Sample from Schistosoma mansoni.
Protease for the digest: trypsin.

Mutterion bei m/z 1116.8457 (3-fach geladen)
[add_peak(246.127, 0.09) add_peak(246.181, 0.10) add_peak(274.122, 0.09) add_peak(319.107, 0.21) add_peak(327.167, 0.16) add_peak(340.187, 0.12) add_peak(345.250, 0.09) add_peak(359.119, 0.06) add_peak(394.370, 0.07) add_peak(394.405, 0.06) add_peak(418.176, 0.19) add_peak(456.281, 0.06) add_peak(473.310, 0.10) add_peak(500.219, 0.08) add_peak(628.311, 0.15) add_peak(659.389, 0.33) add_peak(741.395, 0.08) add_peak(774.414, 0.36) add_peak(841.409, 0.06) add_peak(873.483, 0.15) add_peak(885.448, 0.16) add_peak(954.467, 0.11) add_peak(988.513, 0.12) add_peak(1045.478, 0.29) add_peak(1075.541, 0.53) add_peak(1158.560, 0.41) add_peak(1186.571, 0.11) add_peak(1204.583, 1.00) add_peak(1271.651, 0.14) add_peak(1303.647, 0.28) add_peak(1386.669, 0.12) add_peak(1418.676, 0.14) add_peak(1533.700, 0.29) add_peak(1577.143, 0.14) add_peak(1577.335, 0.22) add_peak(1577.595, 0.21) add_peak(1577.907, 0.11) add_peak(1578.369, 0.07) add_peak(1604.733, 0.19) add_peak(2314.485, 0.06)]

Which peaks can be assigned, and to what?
[(1204.583, "y10"), (1075.541, "y9"), (1158.560, "b10"), (774.414, "y6"), (659.389, "y5"), (1045.478, "b9"), (1533.700, "y13"), (1303.647, "y11"), (319.107, "b3"), (1604.733, "y14"), (418.176, "b4"), (885.448, "b8"), (873.483, "y7"), (1271.651, "b11"), (1418.676, "y12"), (988.513, "y8"), (340.187, "PEI internal"), (1386.669, "b12"), (1186.571, "y10-H2O"), (473.310, "y4"), (246.181, "y2"), (246.127, "IC(cam)-CO internal"), (274.122, "IC(cam) internal"), (345.250, "y3"), (500.219, "PEIC(cam) internal"), (359.119, "NDE internal"), (456.281, "y4-NH3")]

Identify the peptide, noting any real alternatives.
#1 SAC(cam)VKPEIC(cam)ILDNDEADDVESDVDWQVVK	0.99

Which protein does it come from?
Putative importin-beta 3 (A0A3Q0KE26), residues 632 to 660.

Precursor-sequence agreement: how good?
Expected m/z 1116.8464; deviation -0.6 ppm.